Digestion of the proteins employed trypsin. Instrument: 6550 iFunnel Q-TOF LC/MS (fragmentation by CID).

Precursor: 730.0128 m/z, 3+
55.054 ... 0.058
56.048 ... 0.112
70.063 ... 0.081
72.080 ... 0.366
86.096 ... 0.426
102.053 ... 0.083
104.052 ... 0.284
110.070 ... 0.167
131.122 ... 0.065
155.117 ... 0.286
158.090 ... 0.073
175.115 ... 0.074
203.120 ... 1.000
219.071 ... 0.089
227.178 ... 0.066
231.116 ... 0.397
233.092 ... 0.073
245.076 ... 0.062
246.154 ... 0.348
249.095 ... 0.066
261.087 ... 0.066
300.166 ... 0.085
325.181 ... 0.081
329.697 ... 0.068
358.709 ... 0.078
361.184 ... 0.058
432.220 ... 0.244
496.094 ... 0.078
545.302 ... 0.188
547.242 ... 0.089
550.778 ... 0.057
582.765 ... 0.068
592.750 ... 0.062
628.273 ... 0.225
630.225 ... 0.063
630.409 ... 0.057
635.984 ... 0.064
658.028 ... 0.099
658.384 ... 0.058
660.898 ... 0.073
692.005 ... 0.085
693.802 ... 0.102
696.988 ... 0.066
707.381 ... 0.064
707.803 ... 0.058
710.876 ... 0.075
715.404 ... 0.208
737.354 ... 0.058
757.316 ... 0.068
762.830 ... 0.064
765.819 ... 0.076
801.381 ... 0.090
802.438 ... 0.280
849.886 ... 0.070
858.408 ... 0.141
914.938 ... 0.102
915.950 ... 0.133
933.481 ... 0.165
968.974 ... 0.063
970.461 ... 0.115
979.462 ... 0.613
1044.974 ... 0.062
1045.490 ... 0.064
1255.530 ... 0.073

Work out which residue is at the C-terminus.
Arginine (R).

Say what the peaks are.
Imm-V = 72.080; Imm-L/I = 86.096; Imm-E = 102.053; Imm-M = 104.052; Imm-H = 110.070; y1-NH3 = 158.090; a2 = 203.120; b2 = 231.116; internal ME-CO = 233.092; internal DE = 245.076; y2 = 246.154; internal ME = 261.087; y6++ = 329.697; y3 = 361.184; y4 = 432.220; y5 = 545.302; b10++ = 592.750; b11++ = 628.273; y6 = 658.384; b12++ = 693.802; y19+++ = 696.988; y7 = 715.404; b14++ = 765.819; y8 = 802.438; y16-NH3++ = 849.886; y16++ = 858.408; y17++ = 914.938; y9 = 933.481; y18-H2O++ = 970.461; y18++ = 979.462; y19++ = 1044.974; b11 = 1255.530

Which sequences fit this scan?
VMEIDEHIGC[Carbamidomethyl]AMSGLIADAR
Confidence in the match: 0.99